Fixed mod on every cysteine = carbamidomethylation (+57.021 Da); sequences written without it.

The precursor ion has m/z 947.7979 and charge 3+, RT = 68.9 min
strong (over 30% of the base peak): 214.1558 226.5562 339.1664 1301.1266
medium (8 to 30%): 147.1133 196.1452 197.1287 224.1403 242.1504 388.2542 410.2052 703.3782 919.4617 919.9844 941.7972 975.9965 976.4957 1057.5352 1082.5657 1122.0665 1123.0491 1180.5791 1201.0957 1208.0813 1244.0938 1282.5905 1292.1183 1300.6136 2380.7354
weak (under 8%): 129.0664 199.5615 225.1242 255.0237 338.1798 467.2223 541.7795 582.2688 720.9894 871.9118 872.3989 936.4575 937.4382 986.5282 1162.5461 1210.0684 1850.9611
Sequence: QLNAGDEYIELDRQNPGPQWEQLK 90%
PTMs: none
Formula: C124H189N35O42
Theoretical neutral mass: 2840.3729 Da
Mass error: -0.4 ppm
Explained intensity: 59%
Bonds covered: 10 of 23
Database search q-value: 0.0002
Neutral mass: 2840.372 Da
Stretches of unproven order: Q1-L2, N3-A4, G5-D6, E10-N15, P16-Q19, W20-E21, Q22-L23
Labelled peaks:
- y1, 147.1133
- y3, 388.2542
- y5, 703.3782
- y9, 1082.5657
- y9(2+), 541.7795
- y15(2+), 919.4617
- y16(2+), 975.9965
- y17(2+), 1057.5352
- y18(2+), 1122.0665
- y20(2+), 1208.0813
- y22(2+), 1300.6136
- b2, 242.1504
- y22-17(2+), 1292.1183
- b2-18, 224.1403
- b2-17, 225.1242
- b3-18, 338.1798
- b3-17, 339.1664
- b4-17, 410.2052
- b5-17, 467.2223
- b15-17(2+), 871.9118
- b22-18(2+), 1282.5905
- a2, 214.1558
- precursor-18(3+), 941.7972
- int AG, 129.0664
- y16(2+) 13C, 976.4957
- y22(2+) 13C, 1301.1266

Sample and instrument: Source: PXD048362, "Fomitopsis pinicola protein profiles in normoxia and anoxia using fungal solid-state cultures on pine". The sample material stems from Fomitopsis pinicola. The proteins had been digested by trypsin. MS/MS acquired on Orbitrap Exploris 480.